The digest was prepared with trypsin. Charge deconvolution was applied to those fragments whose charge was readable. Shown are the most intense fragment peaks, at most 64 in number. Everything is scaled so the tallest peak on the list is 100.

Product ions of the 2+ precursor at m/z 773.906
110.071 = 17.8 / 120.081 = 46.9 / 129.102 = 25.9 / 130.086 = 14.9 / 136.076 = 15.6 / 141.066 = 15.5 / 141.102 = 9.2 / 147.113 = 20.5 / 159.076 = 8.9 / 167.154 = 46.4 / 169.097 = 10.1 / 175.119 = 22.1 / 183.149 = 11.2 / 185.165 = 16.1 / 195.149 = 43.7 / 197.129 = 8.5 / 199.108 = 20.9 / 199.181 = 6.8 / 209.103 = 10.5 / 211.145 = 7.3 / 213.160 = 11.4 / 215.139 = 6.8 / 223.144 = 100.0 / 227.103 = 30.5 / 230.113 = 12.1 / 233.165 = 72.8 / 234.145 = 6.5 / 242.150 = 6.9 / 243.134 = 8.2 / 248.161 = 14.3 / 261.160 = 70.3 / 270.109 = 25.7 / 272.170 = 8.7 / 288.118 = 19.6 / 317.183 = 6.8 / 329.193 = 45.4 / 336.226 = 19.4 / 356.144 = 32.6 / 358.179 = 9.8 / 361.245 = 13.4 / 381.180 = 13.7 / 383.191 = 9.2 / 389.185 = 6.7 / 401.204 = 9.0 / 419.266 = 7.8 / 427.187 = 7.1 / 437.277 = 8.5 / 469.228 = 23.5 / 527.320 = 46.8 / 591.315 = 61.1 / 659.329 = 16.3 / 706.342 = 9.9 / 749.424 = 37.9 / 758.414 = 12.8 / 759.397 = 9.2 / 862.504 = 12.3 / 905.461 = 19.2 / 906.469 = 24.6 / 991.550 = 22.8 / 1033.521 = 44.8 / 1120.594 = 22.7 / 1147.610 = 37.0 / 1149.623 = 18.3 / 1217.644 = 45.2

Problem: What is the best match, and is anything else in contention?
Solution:
1. GTELLQFVC(cam)GLGPR (confident)

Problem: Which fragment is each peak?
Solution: immonium F = 120.081; b2-H2O = 141.066; b2 = 159.076; y1 = 175.119; b3-H2O = 270.109; y2 = 272.170; b3 = 288.118; y3 = 329.193; b4-H2O = 383.191; b4 = 401.204; y6 = 659.329; y8 = 905.461; y9 = 1033.521

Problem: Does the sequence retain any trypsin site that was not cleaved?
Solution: None present.

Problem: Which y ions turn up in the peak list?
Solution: y1, y2, y3, y6, y8 and y9.